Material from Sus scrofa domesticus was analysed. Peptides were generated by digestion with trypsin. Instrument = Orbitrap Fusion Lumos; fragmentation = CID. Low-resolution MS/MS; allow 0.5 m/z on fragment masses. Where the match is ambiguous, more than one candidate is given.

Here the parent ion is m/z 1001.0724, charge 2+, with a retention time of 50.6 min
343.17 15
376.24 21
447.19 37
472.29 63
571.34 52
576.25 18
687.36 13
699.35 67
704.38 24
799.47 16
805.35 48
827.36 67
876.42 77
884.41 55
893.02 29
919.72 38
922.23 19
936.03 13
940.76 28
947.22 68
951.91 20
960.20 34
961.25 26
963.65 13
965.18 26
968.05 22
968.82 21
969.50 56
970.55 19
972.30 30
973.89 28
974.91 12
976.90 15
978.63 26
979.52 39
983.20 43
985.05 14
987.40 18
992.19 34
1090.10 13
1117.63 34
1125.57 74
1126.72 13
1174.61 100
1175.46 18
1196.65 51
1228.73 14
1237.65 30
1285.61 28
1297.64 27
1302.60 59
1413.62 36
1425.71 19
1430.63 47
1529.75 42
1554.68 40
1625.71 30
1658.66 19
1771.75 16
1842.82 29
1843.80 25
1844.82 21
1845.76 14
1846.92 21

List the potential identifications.
(tmt)-LEVQQGLQATQEAK(tmt)
Certainty: 99%

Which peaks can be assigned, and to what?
[(343.17, "b1"), (376.24, "y1"), (447.19, "y2"), (472.29, "b2"), (571.34, "b3"), (576.25, "y3"), (687.36, "y4-17"), (699.35, "b4"), (704.38, "y4"), (799.47, "a5"), (805.35, "y5"), (827.36, "b5"), (876.42, "y6"), (884.41, "b6"), (979.52, "b7-18"), (987.40, "y7-17"), (992.19, "precursor-18^2"), (1117.63, "y8"), (1125.57, "b8"), (1126.72, "b8 iso1"), (1174.61, "y9"), (1175.46, "y9 iso1"), (1196.65, "b9"), (1285.61, "y10-17"), (1297.64, "b10"), (1302.60, "y10"), (1425.71, "b11"), (1430.63, "y11"), (1529.75, "y12"), (1554.68, "b12"), (1625.71, "b13")]

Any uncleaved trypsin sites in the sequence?
It has none.

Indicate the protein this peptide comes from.
Plasmalemma vesicle associated protein (PLVAP, A0A4X1UHU0), residues 309 to 322.

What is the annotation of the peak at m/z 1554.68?
Ion b12 is the peak at m/z 1554.68: the first 12 residues (LEVQQGLQATQE), charge 1+.